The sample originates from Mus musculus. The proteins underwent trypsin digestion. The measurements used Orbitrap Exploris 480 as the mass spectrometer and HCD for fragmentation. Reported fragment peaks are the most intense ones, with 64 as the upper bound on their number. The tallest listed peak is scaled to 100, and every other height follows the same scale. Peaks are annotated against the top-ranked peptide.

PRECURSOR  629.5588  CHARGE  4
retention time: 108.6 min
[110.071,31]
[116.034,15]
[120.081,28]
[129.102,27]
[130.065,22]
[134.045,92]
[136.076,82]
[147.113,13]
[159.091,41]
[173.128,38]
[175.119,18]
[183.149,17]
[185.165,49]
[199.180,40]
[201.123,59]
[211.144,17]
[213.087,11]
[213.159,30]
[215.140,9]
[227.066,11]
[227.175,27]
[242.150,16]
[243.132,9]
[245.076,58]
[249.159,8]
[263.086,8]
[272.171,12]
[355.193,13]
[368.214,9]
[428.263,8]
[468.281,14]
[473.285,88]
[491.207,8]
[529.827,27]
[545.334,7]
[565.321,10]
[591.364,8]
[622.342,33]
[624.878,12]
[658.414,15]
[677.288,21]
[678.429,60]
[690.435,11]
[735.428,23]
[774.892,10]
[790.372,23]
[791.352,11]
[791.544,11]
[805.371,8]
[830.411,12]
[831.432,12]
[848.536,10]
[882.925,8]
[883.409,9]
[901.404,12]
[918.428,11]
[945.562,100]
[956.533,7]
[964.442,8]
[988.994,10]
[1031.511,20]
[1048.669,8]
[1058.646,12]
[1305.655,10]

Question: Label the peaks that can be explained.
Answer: {"y1": 134.045, "y2": 263.086, "b2": 213.159, "b5": 591.364, "b8": 956.533, "b11": 1305.655, "b13^2+": 774.892, "b14^2+": 831.432, "b16^2+": 988.994, "y1-H2O": 116.034, "y2-H2O": 245.076, "a2": 185.165, "Imm-H": 110.071, "Imm-Y": 136.076, "Imm-W": 159.091}

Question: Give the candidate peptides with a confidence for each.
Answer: VLLQHVHEGYEKDLWEYIED [0.99]